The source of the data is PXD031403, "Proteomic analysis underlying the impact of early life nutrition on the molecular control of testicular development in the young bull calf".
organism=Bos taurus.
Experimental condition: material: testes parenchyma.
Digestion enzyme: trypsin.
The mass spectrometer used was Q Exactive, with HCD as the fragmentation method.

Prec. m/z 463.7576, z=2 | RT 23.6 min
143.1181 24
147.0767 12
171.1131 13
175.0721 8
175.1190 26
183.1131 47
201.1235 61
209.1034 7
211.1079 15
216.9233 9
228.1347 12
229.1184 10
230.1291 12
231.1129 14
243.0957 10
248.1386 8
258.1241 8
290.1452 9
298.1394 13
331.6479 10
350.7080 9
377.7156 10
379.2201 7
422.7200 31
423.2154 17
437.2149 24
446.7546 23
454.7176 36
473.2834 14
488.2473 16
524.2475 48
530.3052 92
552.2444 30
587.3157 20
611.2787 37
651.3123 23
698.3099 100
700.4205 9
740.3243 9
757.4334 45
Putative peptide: TAPGASPGLR
ID confidence: possible, 60%
Measured neutral mass: 925.501 Da
Marked peaks:
y1	175.1190
y8(2+)	377.7156
Apparently also in the isolation window: EVSSSFDR, charge 2, m/z 463.72; its peaks: b2 229.1184, y2 290.1452, y3 437.2149, y4 524.2475, y5 611.2787, y6 698.3099